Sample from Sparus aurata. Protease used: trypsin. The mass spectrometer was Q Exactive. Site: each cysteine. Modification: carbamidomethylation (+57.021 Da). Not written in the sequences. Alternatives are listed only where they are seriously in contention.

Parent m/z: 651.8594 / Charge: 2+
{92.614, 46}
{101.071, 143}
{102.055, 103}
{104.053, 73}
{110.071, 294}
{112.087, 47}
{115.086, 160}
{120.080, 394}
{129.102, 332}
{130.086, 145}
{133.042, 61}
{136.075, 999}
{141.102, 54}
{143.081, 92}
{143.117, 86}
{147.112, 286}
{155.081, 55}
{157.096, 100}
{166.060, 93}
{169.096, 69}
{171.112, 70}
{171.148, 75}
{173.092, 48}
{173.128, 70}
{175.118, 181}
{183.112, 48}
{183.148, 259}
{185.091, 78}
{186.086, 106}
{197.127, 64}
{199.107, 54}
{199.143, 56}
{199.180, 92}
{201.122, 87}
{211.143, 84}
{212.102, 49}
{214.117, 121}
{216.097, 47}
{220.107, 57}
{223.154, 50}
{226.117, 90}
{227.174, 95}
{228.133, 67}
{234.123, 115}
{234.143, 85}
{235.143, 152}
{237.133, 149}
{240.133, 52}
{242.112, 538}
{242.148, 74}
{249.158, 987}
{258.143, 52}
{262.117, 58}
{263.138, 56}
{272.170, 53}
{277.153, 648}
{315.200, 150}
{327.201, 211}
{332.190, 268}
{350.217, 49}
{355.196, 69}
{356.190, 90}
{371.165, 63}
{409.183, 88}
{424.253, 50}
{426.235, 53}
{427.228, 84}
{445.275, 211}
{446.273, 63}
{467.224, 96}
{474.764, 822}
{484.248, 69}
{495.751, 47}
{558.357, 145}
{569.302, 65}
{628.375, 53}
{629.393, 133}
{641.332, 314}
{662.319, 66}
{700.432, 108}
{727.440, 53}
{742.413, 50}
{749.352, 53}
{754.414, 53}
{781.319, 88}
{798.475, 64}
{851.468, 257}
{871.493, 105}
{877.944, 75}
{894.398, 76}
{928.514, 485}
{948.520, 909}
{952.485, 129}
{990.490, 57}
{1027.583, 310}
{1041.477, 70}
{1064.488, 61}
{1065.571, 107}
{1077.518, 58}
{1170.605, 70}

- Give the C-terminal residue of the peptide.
  Residue: arginine (R).

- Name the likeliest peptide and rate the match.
  SGPLPPLPGQSPR
Certainty: 0.99

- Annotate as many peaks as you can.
  y9	948.520
y9++	474.764
b3	242.112
y6	641.332
y8	851.468
a4	327.201
y1	175.118
Imm-Q	101.071
a3	214.117
int(PGQSP)	467.224
b4	355.196
y7	754.414
y2	272.170
y8++	426.235
Imm-R-NH3	112.087

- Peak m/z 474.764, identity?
  It is y9++ at m/z 474.764: the last 9 residues (PPLPGQSPR), charge 2+.